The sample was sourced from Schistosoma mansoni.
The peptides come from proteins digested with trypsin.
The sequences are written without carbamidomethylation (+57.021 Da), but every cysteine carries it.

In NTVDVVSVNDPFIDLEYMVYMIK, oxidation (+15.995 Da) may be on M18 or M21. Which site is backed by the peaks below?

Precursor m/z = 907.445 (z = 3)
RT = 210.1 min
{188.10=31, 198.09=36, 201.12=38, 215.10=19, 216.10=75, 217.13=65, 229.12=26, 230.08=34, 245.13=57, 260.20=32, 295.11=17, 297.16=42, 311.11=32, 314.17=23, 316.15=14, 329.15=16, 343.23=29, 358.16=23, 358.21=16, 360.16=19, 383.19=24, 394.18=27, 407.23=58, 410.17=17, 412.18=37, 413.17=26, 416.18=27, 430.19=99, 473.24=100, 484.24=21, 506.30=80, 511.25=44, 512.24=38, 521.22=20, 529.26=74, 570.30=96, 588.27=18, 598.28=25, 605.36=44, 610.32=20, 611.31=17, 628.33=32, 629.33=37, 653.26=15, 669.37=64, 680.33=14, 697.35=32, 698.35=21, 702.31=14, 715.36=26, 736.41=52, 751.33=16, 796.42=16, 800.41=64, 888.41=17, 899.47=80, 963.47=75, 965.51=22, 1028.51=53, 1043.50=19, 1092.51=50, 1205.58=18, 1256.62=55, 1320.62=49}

Looking at y3 at 407.23, y4 at 570.30 and y5 at 669.37, the match is with M21, not with M18. With the modification at M21, the peptide reads NTVDVVSVNDPFIDLEYMVYM(ox)IK.

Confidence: 99%
Ions assigned: internal-DPFI = 473.24, b4 = 430.19, y4 = 570.30, y4-CH4SO = 506.30, y7-CH4SO = 899.47, b2 = 216.10, y7 = 963.47, b5 = 529.26, internal-PF-CO = 217.13, y6 = 800.41, y5 = 669.37, y3 = 407.23, internal-PF = 245.13, y10-CH4SO = 1256.62, y8-CH4SO = 1028.51, y6-CH4SO = 736.41, y8 = 1092.51, y10 = 1320.62, y5-CH4SO = 605.36, b5-H2O = 511.25, b3-H2O = 297.16, internal-TV = 201.12, b4-H2O = 412.18, b2-H2O = 198.09, b6 = 628.33, internal-YM(ox) = 311.11, y2 = 260.20, b7-H2O = 697.35, a2 = 188.10, y3-CH4SO = 343.23, internal-SVND = 416.18, internal-YMV = 394.18, internal-ID = 229.12, b4-NH3 = 413.17, b7 = 715.36, internal-VDV = 314.17, internal-DLE = 358.16, internal-DLEY = 521.22, b6-H2O = 610.32, internal-DPF = 360.16, b10 = 1043.50, internal-VD = 215.10, y9 = 1205.58, b6-NH3 = 611.31, internal-YM = 295.11, internal-VYM(ox) = 410.17, y14-NH3^2+ = 888.41, internal-PFI = 358.21, b8-H2O = 796.42, internal-VND = 329.15